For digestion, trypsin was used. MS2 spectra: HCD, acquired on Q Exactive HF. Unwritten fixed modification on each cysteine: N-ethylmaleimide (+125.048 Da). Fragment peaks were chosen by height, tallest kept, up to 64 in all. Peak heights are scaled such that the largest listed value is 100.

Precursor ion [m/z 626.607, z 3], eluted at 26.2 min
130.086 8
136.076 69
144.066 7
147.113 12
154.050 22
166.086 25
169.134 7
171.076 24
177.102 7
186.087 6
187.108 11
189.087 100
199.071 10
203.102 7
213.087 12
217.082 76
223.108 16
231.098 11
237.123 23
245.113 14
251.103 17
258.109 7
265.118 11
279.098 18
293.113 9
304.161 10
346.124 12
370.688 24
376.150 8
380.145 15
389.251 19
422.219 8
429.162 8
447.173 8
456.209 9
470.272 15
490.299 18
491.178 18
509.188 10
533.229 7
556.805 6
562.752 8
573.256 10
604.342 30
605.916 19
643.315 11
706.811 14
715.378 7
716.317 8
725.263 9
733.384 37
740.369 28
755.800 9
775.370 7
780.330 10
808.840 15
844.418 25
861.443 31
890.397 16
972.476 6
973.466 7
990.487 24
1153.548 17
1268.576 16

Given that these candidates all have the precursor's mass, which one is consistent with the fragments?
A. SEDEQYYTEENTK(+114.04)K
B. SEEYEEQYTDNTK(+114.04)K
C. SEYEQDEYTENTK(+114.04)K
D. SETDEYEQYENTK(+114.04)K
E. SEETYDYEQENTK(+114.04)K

It's E: SEETYDYEQENTK(+114.04)K.

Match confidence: near certain
Fragment annotation: 189.087 -> a2; 217.082 -> b2; 136.076 -> Imm-Y; 733.384 -> y5; 861.443 -> y6; 604.342 -> y4; 844.418 -> y6-NH3; 990.487 -> y7; 237.123 -> internal-TY-CO; 389.251 -> y2; 490.299 -> y3; 279.098 -> internal-YD; 251.103 -> internal-YD-CO; 1153.548 -> y8; 1268.576 -> y9; 380.145 -> internal-TYD; 346.124 -> b3; 147.113 -> y1; 213.087 -> internal-ET-H2O; 265.118 -> internal-TY; 231.098 -> internal-ET; 509.188 -> internal-ETYD; 199.071 -> b2-H2O; 725.263 -> b6; 293.113 -> internal-YE; 716.317 -> y10^2; 447.173 -> b4; 429.162 -> b4-H2O; 422.219 -> y6-H2O^2; 130.086 -> y1-NH3; 715.378 -> y5-H2O; 203.102 -> internal-ET-CO; 973.466 -> y7-NH3; 258.109 -> internal-EQ; 972.476 -> y7-H2O